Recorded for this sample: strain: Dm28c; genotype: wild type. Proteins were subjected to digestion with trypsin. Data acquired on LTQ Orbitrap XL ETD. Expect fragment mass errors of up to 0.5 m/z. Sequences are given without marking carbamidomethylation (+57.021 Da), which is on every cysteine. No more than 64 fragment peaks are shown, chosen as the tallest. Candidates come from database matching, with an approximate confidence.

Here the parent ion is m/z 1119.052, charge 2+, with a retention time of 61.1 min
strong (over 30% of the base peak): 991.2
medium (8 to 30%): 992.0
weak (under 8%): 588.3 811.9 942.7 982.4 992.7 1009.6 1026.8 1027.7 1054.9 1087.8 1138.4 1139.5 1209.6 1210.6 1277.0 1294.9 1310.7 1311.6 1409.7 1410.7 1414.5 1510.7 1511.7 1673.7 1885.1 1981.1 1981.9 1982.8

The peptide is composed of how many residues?
21 amino acid residues.

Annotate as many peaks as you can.
y6: 588.3
y18++: 991.2
y9: 1009.6
y19++: 1026.8
y10: 1138.4
y10 iso1: 1139.5
y11: 1209.6
y12: 1310.7
y12 iso1: 1311.6
y14: 1510.7
y14 iso1: 1511.7
y18: 1981.1

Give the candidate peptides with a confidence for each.
NAAPPLYTVTAEEYEEVAAAK [confident]

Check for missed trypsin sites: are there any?
It has none.

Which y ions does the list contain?
y6, y9, y10, y11, y12, y14, y18 and y19.